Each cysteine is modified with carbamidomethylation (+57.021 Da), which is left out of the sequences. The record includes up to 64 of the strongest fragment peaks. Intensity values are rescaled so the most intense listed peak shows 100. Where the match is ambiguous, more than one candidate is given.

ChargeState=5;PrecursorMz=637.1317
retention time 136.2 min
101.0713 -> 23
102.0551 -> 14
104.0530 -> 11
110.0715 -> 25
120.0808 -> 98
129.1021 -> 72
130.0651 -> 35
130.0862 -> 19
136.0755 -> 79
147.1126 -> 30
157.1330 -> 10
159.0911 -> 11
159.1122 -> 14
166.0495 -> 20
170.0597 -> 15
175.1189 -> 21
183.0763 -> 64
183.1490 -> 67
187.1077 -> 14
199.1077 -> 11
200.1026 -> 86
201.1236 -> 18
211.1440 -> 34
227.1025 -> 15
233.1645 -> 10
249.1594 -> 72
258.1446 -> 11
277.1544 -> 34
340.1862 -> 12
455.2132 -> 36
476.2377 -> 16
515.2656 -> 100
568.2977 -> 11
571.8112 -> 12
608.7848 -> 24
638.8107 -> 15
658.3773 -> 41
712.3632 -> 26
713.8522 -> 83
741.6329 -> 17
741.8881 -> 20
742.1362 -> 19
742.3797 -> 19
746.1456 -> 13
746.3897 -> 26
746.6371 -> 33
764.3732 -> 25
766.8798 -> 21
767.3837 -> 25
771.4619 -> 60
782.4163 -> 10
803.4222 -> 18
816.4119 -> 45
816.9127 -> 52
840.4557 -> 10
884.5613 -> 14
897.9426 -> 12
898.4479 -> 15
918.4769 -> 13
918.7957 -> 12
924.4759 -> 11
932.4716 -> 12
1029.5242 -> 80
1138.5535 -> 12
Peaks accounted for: 147.11 -> y1 +K | 712.36 -> y6 | 840.46 -> y7 +K | 608.78 -> y10(2+) +CTD | 713.85 -> y12(2+) +PI | 476.24 -> y12(3+) | 764.37 -> y13(2+) +T | 924.48 -> y24(3+) | 200.10 -> b2 +AQ | 129.10 -> y1-H2O | 130.09 -> y1-NH3 | 258.14 -> y2-H2O | 183.08 -> b2-NH3 | 340.19 -> int PLE | 455.21 -> int PLED | 568.30 -> int PLEDL | 101.07 -> imm. Q | 102.06 -> imm. E | 110.07 -> imm. H | 120.08 -> imm. F
Interpretation: AQPLEDLAGLKELFQTPICTDKPTTHEK selected as M+1 (high, 90%)
Mods: only the fixed ones | Matched intensity: 37% | Bond coverage: 8 of 27 | Protein: Proliferation marker protein Ki-67 (MKI67, P46013) | Position in protein: 2188-2215 | Measured neutral mass: 3180.622 Da (M+1 peak) | Residues the ladder does not order: A1-Q2, P3-L4, E5-Q15, P17-I18, C19-D21, P23-E27

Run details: Species: Homo sapiens. Recorded for this sample: strain: primary erythroid progenitor (CFU-E) cells; material: whole cell lysate; clinical group: healthy donor; treatment: unstimulated, growth factor deprived; method: label-free LC-MS/MS, Q Exactive. Digestion of the proteins employed trypsin. Fragmentation: HCD.